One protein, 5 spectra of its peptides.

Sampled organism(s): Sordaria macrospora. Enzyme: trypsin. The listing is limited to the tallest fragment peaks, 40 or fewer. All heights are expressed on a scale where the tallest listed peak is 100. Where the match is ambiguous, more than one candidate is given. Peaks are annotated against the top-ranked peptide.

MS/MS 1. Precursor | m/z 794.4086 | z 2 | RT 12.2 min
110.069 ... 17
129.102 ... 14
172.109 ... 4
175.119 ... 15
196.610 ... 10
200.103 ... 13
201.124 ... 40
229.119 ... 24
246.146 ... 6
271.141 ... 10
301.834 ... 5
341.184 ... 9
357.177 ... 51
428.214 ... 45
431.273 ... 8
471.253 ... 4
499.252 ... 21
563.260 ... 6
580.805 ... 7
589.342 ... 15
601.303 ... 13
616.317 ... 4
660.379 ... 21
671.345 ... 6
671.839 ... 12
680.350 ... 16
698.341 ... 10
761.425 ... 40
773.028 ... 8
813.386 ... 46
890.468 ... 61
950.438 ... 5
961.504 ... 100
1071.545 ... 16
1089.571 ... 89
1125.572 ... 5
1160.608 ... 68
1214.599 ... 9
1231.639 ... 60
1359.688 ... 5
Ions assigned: 961.504 is y9+; 1089.571 is y10+; 1160.608 is y11+; 890.468 is y8+; 1231.639 is y12+; 357.177 is b3+; 428.214 is b4+; 201.124 is a2+; 761.425 is y7+; 229.119 is b2+; 499.252 is b5+; 660.379 is y6+; 680.350 is y13++; 1071.545 is y10-H2O+; 589.342 is y5+; 175.119 is y1+; 200.103 is QA internal; 671.839 is y13-NH3++; 698.341 is b7+; 271.141 is QAA internal; 431.273 is y3+; 580.805 is y11++; 671.345 is y13-H2O++; 1359.688 is y13+; 172.109 is QA-CO internal; 471.253 is a5+; 616.317 is y12++
Match: DIQAAQAETASAQKR
ID confidence: very strong, 99%

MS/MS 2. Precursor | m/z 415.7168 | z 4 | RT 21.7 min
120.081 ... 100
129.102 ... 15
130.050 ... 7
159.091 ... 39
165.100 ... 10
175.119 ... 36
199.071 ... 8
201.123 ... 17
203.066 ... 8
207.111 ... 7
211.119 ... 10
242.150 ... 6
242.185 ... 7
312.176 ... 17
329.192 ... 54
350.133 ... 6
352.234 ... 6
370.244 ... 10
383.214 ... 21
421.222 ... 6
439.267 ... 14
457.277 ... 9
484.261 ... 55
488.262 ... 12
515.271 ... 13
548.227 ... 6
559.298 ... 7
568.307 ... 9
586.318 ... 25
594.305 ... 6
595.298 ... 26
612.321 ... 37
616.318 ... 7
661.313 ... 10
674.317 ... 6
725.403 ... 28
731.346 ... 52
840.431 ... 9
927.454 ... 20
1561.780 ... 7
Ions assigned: 120.081 is immonium F; 484.261 is y4+; 612.321 is y5+; 175.119 is y1+; 725.403 is y6+; 595.298 is y5-NH3+; 586.318 is b5+; 383.214 is y3+; 927.454 is y8+; 312.176 is y2+; 439.267 is b4-H2O+; 370.244 is b3+; 568.307 is b5-H2O+; 457.277 is b4+; 840.431 is y7+; 203.066 is SD internal; 242.185 is b2+; 350.133 is FSD internal; 352.234 is b3-H2O+; 242.150 is LQ internal; 594.305 is y5-H2O+
Match: KLQSEFSDLQTAHR
ID confidence: very strong, 99%
Another precursor seems to contribute: ARPYAGDWPGR/3 at m/z 415.87, with 329.192 is y3+; 488.262 is b4+; 515.271 is y4+; 559.298 is b5+; 616.318 is b6+; 731.346 is b7+

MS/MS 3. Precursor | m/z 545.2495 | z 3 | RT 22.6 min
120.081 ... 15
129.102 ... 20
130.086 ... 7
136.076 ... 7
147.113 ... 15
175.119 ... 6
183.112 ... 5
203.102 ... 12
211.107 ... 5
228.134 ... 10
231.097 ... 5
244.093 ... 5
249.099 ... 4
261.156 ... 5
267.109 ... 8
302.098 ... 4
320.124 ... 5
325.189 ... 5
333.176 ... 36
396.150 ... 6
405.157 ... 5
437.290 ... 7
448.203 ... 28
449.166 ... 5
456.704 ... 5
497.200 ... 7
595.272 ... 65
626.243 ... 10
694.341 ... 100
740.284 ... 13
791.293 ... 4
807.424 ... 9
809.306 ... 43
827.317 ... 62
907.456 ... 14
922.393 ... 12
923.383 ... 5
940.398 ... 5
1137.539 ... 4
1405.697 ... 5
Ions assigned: 694.341 is y6+; 595.272 is y5+; 827.317 is b7+; 809.306 is b7-H2O+; 333.176 is y3+; 448.203 is y4+; 129.102 is y1-H2O+; 147.113 is y1+; 120.081 is immonium F; 740.284 is b6+; 922.393 is b8-H2O+; 203.102 is a2+; 626.243 is b5+; 807.424 is y7+; 267.109 is EH internal; 497.200 is b4+; 130.086 is y1-NH3+; 396.150 is EEH internal; 449.166 is FDGE internal; 231.097 is b2+; 923.383 is b8-NH3+; 940.398 is b8+; 244.093 is EN internal; 320.124 is FDG internal; 405.157 is b7-H2O++; 302.098 is DGE internal; 249.099 is EH-H2O internal; 1137.539 is y10+
Match: TEEHENSIVFDGEK
ID confidence: very strong, 99%

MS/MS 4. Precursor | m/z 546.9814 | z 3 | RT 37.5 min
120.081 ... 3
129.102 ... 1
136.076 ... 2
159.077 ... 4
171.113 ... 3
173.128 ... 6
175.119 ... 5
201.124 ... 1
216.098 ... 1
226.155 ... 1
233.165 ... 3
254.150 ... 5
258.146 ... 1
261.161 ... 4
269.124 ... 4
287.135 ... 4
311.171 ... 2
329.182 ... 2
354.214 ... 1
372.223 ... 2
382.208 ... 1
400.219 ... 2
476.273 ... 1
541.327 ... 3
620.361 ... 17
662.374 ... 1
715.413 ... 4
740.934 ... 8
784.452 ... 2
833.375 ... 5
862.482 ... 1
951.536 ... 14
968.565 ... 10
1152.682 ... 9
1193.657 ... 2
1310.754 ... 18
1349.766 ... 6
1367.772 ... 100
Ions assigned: 1367.772 is y13+; 1310.754 is y12+; 620.361 is y11++; 951.536 is y8-NH3+; 968.565 is y8+; 1152.682 is y10+; 740.934 is y14++; 1349.766 is y13-H2O+; 173.128 is SI-CO internal; 175.119 is y1+; 254.150 is b3-H2O+; 159.077 is b2+; 287.135 is GASA internal; 715.413 is y6+; 171.113 is IG internal; 541.327 is y9++; 784.452 is y15++; 311.171 is b4-H2O+; 372.223 is y3-NH3+; 329.182 is b4+; 400.219 is b5+; 216.098 is GAS internal; 201.124 is SI internal; 382.208 is b5-H2O+; 476.273 is y8-NH3++; 258.146 is SIG internal
Match: ASIGASAIPRPQTTLR
ID confidence: very strong, 99%

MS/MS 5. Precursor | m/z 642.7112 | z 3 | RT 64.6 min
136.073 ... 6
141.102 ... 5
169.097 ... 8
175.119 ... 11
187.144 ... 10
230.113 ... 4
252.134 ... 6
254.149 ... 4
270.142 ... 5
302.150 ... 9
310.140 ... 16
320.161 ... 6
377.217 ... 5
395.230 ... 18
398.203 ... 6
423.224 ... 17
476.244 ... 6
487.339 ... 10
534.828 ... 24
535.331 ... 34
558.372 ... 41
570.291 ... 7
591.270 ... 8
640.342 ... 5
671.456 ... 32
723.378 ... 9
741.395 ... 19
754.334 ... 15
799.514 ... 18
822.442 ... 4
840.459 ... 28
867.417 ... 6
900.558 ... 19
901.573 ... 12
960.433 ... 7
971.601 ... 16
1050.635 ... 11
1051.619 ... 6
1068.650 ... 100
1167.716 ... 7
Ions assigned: 1068.650 is y10+; 558.372 is y5+; 671.456 is y6+; 840.459 is b8-H2O+; 534.828 is y10++; 741.395 is b7-H2O+; 900.558 is y8+; 799.514 is y7+; 423.224 is b4-NH3+; 971.601 is y9+; 310.140 is b3-NH3+; 1050.635 is y10-H2O+; 175.119 is y1+; 487.339 is y4+; 302.150 is FAT-H2O internal; 169.097 is PA internal; 1167.716 is y11+; 570.291 is b5-NH3+; 252.134 is PAT-H2O internal; 1051.619 is y10-NH3+; 398.203 is PATQ internal; 320.161 is FAT internal; 640.342 is b6-H2O+; 141.102 is PA-CO internal; 270.142 is PAT internal; 230.113 is TQ internal
Match: QPTLFATVPATQIAALKR
ID confidence: very strong, 99%

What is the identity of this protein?
Spindle assembly checkpoint component MAD1 (SMACR_01182, A0A8S8ZX44).

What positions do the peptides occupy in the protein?
ASIGASAIPRPQTTLR (34-49), KLQSEFSDLQTAHR (587-600), QPTLFATVPATQIAALKR (660-677), DIQAAQAETASAQKR (678-692), TEEHENSIVFDGEK (738-751).

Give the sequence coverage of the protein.
Out of 831 residues, 77; that is 9%.